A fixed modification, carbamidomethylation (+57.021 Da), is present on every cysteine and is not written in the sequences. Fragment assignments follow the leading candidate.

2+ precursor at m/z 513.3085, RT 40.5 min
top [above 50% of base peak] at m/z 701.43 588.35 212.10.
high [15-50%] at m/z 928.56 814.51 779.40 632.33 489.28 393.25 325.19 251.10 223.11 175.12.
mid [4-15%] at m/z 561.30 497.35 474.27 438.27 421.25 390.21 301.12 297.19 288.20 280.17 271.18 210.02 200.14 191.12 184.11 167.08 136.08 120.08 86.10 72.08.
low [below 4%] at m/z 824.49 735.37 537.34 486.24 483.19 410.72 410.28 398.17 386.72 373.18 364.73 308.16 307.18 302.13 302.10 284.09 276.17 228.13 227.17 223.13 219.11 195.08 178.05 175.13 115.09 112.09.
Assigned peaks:
- 175.12: y1 +R
- 276.17: y2 +T
- 390.21: y3 +N
- 489.28: y4 +V
- 588.35: y5 +V
- 701.43: y6 +I
- 814.51: y7 +I
- 928.56: y8 +N
- 212.10: b2 +PN
- 325.19: b3 +I
- 438.27: b4 +I
- 537.34: b5 +V
- 373.18: y3-NH3
- 195.08: b2-NH3
- 307.18: b3-H2O
- 308.16: b3-NH3
- 421.25: b4-NH3
- 184.11: a2
- 297.19: a3
- 410.28: a4
- 200.14: internal NI-CO
- 227.17: internal II
- 228.13: internal NI
- 72.08: imm(V)
- 86.10: imm(L/I)
- 112.09: imm(R-NH3)
Leading candidate: PNIIVVNTR
Confidence: 0.99
Molecular formula: C45H80N14O13 | Calculated mass: 1024.6029 Da | Backbone bonds with an ion: 8 of 8 | Source protein: Phycobiliprotein ApcE (apcE, Q55544) | Residues: 172-180 | Protein's organism: Synechocystis sp. | Neutral mass: 1024.602 Da | Peptide ends: one end was not made by the enzyme | Stretches of unproven order: none

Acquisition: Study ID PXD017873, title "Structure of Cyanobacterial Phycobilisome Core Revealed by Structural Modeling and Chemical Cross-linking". The sample was sourced from Synechocystis sp. PCC 6803 substr. GT-S. Sample details: treatment: BS3 chemical cross-linking. Enzyme: trypsin. Mass spectrometer: Q Exactive HF.